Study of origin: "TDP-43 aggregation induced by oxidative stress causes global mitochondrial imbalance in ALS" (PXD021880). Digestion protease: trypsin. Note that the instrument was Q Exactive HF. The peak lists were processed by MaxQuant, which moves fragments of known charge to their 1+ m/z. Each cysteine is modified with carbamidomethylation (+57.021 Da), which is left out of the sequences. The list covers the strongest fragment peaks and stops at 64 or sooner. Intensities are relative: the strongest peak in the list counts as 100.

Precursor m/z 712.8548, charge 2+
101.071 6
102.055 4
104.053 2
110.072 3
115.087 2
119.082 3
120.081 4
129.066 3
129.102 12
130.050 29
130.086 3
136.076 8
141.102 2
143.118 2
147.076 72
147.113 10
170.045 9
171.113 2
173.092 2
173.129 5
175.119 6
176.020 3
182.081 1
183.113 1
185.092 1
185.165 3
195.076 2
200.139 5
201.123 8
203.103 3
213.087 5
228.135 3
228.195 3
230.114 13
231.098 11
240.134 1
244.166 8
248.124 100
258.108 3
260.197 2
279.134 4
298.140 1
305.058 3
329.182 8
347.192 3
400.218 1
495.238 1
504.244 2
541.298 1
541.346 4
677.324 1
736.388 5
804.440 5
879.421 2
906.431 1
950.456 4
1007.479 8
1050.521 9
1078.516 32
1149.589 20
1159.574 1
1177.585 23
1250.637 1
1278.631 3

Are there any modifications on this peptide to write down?
No reportable modification.

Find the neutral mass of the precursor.
1423.695 Da, the result of (m/z minus 1.00728) times 2.

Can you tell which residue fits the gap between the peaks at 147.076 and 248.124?
The separation is 101.048, consistent with threonine (T) at residue mass 101.048.

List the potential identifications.
EYRDLTTAGAVTQ (0.99)

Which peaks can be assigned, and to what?
101.07	imm Q
102.06	a1
129.07	y1-H2O
130.05	y1-NH3
136.08	imm Y
143.12	int AV-CO
147.08	y1
171.11	int AV
173.09	int TA
173.13	int VT-CO
183.11	int VT-H2O
185.09	int TT-H2O
201.12	int VT
203.10	int TT
228.14	int GAV
230.11	y2-H2O
231.10	y2-NH3
248.12	y2
329.18	y3-H2O
347.19	y3
400.22	y4-H2O
495.24	b9-H2O^2
504.24	b9^2
677.32	b5
879.42	b7
950.46	b8
1007.48	b9
1050.52	a10
1078.52	b10
1149.59	a11
1159.57	b11-H2O
1177.59	b11
1250.64	a12
1278.63	b12

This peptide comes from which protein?
Large ribosomal subunit protein eL20 (Rpl18a, P62717), residues 96 to 108.

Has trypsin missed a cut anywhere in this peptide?
Yes, 1; the enzyme did not cut after R3.

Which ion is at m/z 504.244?
m/z 504.244 is assigned as b9^2, that is, the first 9 residues (EYRDLTTAG), charge 2+.

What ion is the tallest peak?
m/z 248.124 is labelled y2, which refers to the last 2 residues (TQ), charge 1+.